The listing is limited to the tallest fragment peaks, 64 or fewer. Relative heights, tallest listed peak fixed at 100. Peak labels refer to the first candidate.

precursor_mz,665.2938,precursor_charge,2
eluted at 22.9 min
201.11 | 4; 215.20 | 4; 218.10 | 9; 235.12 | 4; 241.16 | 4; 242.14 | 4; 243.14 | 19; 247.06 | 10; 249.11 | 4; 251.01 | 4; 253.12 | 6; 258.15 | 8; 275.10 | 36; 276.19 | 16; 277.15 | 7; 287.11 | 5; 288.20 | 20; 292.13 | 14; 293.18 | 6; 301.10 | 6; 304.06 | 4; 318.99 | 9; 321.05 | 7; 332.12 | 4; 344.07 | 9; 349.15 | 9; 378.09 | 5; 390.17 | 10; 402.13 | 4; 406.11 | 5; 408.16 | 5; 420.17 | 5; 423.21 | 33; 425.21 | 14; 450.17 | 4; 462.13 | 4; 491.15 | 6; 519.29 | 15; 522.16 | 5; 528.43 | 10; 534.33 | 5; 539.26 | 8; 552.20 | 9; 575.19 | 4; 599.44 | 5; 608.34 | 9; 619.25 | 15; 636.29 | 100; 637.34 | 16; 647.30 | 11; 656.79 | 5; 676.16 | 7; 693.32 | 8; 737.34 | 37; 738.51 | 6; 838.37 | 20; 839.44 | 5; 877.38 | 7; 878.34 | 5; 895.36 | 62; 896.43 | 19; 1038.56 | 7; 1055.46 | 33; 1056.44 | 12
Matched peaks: 288.20 [y_2 +IR], 425.21 [y_3 +H], 539.26 [y_4 +N], 636.29 [y_5 +P], 737.34 [y_6 +T], 838.37 [y_7 +T], 895.36 [y_8 +G], 1055.46 [y_9 +C[Carbamidomethyl]], 528.43 [y_9++], 608.34 [y_10++ +C[Carbamidomethyl]], 275.10 [b_3 +GGC[Carbamidomethyl]], 408.16 [y_3-NH3], 619.25 [y_5-NH3], 877.38 [y_8-H2O], 519.29 [y_9-H2O++], 575.19 [b_6-H2O], 676.16 [b_7-H2O], 247.06 [a_3], 637.34 [y_5 isotope], 738.51 [y_6 isotope], 839.44 [y_7 isotope], 896.43 [y_8 isotope], 1056.44 [y_9 isotope]
Leading candidate: GGC[Carbamidomethyl]C[Carbamidomethyl]GTTPNHIR - 0.99
Formula: C51H84N20O18S2; Intensity explained: 61%; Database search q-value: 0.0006; Organism: Bacillus subtilis; Observed mass: 1328.573 Da; Residues the ladder does not order: I11-R12

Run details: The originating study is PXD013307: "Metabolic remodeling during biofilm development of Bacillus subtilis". Species sampled: Bacillus subtilis subsp. subtilis NCIB 3610 = ATCC 6051 = DSM 10. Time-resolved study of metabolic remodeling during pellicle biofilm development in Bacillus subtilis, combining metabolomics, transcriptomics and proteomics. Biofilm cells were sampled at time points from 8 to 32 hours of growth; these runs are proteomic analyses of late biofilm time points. Sample details: strain: NCIB 3610; material: pellicle biofilm cells; time: 28 h. The proteins underwent trypsin digestion. Frag. method: HCD. Fragments were measured at unit resolution, so match them within 0.5 m/z.